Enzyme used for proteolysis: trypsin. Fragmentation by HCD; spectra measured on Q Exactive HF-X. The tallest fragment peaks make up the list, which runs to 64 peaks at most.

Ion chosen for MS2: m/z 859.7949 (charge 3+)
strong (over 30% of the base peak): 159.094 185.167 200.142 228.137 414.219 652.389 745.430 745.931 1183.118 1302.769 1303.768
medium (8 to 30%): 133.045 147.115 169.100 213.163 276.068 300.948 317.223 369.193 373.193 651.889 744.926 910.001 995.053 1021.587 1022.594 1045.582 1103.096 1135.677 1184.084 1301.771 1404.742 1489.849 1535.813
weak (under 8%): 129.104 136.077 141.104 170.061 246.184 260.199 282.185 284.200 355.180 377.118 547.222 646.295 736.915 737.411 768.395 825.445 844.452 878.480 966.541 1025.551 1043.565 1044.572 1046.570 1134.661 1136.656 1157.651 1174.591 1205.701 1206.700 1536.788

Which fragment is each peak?
y1-H2O at 129.104; imm(C(cam)) at 133.045; y1 at 147.115; a2 at 185.167; b2 at 213.163; y2 at 246.184; internal LVA at 284.200; y3 at 317.223; b3-H2O at 355.180; b3 at 373.193; internal C(cam)DT at 377.118; b6 at 646.295; y13^2 at 768.395; y16^2 at 910.001; y17^2 at 966.541; y18^2 at 995.053; y19^2 at 1045.582; y20^2 at 1103.096; y21-NH3^2 at 1174.591; y21^2 at 1183.118; y12 at 1404.742; y13 at 1535.813

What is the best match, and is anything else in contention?
LVC(cam)DTGLVALMDETC(cam)KLEIVAVK [very strong, 99%]

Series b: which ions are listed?
b2, b3 and b6.

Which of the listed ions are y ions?
y1, y2, y3, y12, y13, y16, y17, y18, y19, y20 and y21.

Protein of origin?
TIGR00266 family protein (RAK27_00865, A0AAW9K1D8, Carnobacterium maltaromaticum), residues 158 to 180.

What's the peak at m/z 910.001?
m/z 910.001 is identified as y16^2, representing the last 16 residues (VALMDETCKLEIVAVK), charge 2+.